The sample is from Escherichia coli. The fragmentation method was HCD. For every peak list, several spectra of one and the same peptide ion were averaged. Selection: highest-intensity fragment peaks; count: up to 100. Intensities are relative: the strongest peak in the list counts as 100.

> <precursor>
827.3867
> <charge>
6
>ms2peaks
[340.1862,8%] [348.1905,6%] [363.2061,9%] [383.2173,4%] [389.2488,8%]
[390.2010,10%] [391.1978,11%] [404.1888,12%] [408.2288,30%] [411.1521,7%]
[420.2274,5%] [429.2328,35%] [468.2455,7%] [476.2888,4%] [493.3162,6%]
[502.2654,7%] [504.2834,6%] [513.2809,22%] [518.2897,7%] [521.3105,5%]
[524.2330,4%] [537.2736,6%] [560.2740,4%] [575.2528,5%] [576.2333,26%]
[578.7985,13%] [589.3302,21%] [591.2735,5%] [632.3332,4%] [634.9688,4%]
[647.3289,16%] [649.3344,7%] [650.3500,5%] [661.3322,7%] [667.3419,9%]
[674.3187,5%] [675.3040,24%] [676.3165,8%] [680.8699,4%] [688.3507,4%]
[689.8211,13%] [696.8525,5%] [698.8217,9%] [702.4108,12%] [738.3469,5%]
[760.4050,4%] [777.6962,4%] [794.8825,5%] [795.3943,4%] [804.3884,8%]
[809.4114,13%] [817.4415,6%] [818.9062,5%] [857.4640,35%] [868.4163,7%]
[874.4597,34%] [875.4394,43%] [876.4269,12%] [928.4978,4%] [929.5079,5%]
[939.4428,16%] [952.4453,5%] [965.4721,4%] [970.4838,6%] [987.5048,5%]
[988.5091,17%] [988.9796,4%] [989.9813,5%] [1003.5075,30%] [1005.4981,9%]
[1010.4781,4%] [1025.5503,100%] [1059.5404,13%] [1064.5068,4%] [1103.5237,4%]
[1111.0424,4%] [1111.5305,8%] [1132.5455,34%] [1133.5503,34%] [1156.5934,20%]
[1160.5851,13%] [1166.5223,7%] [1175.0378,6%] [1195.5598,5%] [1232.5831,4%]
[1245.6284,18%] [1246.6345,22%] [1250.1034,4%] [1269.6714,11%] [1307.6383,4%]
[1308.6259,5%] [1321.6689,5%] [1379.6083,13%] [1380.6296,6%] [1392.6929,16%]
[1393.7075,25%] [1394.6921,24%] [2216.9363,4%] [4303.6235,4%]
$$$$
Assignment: Q(-17.03)SPDINQGVDRADPLEQGAGDQGLM(+15.99)FGYATN(+0.98)ETDVLMPAPITYAHR
Est. probability: 90%
Other contenders: -
PTMs: cyclisation to pyroglutamate on Q1, oxidation on M25 and deamidation on N31 | Chemical formula: C213H324N58O75S2 | Monoisotopic mass: 4958.2763 Da | Matched intensity: 32% | Backbone bonds with an ion: 17 of 45 | Protein: S-adenosylmethionine synthase (metK, P0A817) | Taxon: Escherichia coli | Stretches of unproven order: Q1-D4, N6-A12, P14-L15, E16-G18, A19-G23, L24-F26, G27-A29, T30-V35, T42-Y43, A44-R46
Fragment annotation: 383.2173 y3; 647.3289 y5; 760.4050 y6; 857.4640 y7; 429.2328 y7^2; 928.4978 y8; 1025.5503 y9; 513.2809 y9^2; 1156.5934 y10; 578.7985 y10^2; 1269.6714 y11; 965.4721 y17^2; 1111.0424 y20^2; 1232.5831 y34^3; 411.1521 b4; 524.2330 b5; 1379.6083 b13; 795.3943 b15^2; 952.4453 b18^2; 1166.5223 b23^2; 420.2274 y7-18^2; 504.2834 y9-18^2; 340.1862 internal-PLE; 468.2455 internal-PLEQ; 929.5079 y8 iso1; 1111.5305 y20^2 iso1; 1380.6296 b13 iso1